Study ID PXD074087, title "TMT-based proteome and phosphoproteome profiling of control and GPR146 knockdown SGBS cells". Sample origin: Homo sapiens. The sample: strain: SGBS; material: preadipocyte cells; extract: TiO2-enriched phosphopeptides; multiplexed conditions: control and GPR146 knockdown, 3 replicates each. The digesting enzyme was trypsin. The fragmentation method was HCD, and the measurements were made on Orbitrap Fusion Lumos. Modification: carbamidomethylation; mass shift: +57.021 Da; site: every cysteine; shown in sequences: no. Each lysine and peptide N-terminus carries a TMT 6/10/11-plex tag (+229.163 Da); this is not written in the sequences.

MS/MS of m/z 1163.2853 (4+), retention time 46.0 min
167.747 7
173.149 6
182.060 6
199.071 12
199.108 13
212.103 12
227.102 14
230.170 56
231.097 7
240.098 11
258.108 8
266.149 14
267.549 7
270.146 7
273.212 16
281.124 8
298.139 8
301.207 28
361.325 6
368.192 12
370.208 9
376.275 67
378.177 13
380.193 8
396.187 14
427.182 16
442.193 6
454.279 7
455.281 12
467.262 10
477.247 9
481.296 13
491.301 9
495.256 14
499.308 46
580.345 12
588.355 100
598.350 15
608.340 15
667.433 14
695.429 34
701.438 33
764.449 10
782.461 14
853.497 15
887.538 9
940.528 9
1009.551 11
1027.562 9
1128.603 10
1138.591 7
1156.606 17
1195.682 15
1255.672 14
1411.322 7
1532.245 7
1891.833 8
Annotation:
m/z 376.275: y1
m/z 491.301: y2
m/z 588.355: y3
m/z 701.438: y4
m/z 887.538: y6
m/z 1195.682: y9
m/z 598.350: y9++
m/z 301.207: b1
m/z 499.308: b3
m/z 695.429: b5
m/z 782.461: b6
m/z 853.497: b7
m/z 940.528: b8
m/z 1027.562: b9
m/z 1156.606: b10
m/z 1255.672: b11
m/z 481.296: b3-H2O
m/z 764.449: b6-H2O
m/z 1009.551: b9-H2O
m/z 1138.591: b10-H2O
m/z 273.212: a1
m/z 667.433: a5
m/z 1128.603: a10
m/z 199.108: internal PT
m/z 212.103: internal PN
m/z 227.102: internal PE
m/z 231.097: internal ET
m/z 240.098: internal QE-H2O
m/z 258.108: internal QE
m/z 270.146: internal TPA
m/z 298.139: internal PAE
m/z 396.187: internal PPNS
m/z 427.182: internal PAEE
m/z 442.193: internal PESQ
m/z 495.256: internal PPNSV
m/z 608.340: internal PPNSVL
m/z 230.170: tag ion
Peptide matches:
  APTPVSASSEVS[+79.9663]PESQEDSETPAEEDSGSEQPPNSVLPDK with an M+1 precursor | 35%
  APTPVSASSEVSPESQEDSET[+79.9663]PAEEDSGSEQPPNSVLPDK with an M+1 precursor | 20%
  APTPVSASSEVSPES[+79.9663]QEDSETPAEEDSGSEQPPNSVLPDK with an M+1 precursor | 10%
  APTPVSASSEVSPESQEDS[+79.9663]ETPAEEDSGSEQPPNSVLPDK with an M+1 precursor | 10%
Neutral mass: 4649.112 Da (M+1 peak)